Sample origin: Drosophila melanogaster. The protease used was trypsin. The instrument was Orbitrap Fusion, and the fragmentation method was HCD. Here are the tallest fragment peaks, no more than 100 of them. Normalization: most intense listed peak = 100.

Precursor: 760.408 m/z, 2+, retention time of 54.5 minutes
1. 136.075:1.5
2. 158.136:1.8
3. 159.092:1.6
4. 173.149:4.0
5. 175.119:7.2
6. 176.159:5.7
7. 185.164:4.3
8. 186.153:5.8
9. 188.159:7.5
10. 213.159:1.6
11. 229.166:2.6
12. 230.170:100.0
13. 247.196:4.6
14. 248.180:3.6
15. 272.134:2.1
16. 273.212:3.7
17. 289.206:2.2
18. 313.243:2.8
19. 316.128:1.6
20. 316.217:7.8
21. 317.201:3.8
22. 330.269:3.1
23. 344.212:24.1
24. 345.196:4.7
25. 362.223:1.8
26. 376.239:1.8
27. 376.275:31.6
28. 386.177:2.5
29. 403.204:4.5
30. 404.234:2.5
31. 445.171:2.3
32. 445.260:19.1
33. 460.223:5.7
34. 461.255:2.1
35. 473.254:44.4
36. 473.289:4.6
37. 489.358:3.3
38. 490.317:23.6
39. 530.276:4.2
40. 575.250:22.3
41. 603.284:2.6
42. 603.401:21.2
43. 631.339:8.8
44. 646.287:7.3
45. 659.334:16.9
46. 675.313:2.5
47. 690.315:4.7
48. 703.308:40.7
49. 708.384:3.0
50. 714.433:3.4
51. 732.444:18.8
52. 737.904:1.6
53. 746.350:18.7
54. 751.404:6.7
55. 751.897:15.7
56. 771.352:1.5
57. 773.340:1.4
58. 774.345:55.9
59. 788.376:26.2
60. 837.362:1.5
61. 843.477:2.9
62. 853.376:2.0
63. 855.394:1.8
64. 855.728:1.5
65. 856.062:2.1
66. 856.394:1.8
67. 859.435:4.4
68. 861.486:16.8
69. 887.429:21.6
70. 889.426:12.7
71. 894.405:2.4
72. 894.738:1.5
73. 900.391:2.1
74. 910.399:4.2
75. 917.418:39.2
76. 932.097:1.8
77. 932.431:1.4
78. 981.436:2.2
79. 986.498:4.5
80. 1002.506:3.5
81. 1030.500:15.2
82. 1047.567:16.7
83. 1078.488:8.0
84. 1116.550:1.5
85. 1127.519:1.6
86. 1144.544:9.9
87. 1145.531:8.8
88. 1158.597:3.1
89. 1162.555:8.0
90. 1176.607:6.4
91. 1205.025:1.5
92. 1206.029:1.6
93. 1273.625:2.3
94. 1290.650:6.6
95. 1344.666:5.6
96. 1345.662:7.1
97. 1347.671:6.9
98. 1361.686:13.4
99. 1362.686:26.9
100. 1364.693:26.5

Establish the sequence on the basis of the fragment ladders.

Neutral mass 1518.801 Da (precursor m/z 760.408, 2+).

The y series is read from the C-terminus and starts from water plus a proton (19.018):
y1 376.275: +357.257 = K(+229.16)
y2 490.317: +114.042 = N
y3 603.401: +113.084 = L/I
y4 732.444: +129.043 = E
y5 861.486: +129.042 = E
y6 1047.567: +186.081 = W
y7 1176.607: +129.040 = E
Going from the last y ion to the whole peptide (MH+): 343.20 = N with the terminal +229.16

In the b series, reading runs from the N-terminus and begins at a proton (1.007):
b1 344.212: +343.205 = N with the terminal +229.16
b2 473.254: +129.042 = E
b3 659.334: +186.080 = W
b4 788.376: +129.042 = E
b5 917.418: +129.042 = E
b6 1030.500: +113.082 = L/I
b7 1144.544: +114.044 = N
Interval from the last b ion to the full peptide (MH+ less H2O): 357.25 = K(+229.16)

The peptide that matches is [TMT6plex]-NEWEELNK[TMT6plex], with a calculated mass of 1518.808 Da. The ladders do not distinguish L from I.

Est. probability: 99%
What each peak is: 159.092 = imm. W, 230.170 = tag ion, 316.128 = int. EW, 316.217 = a1, 344.212 = b1, 376.275 = y1, 445.171 = int. EWE, 445.260 = a2, 473.254 = b2, 473.289 = y2-17, 490.317 = y2, 603.401 = y3, 631.339 = a3, 659.334 = b3, 714.433 = y4-18, 732.444 = y4, 751.404 = precursor-18(2+), 751.897 = precursor-17(2+), 771.352 = b4-17, 788.376 = b4, 843.477 = y5-18, 861.486 = y5, 889.426 = a5, 900.391 = b5-17, 917.418 = b5, 1002.506 = a6, 1030.500 = b6, 1047.567 = y6, 1116.550 = a7, 1127.519 = b7-17, 1144.544 = b7, 1158.597 = y7-18, 1176.607 = y7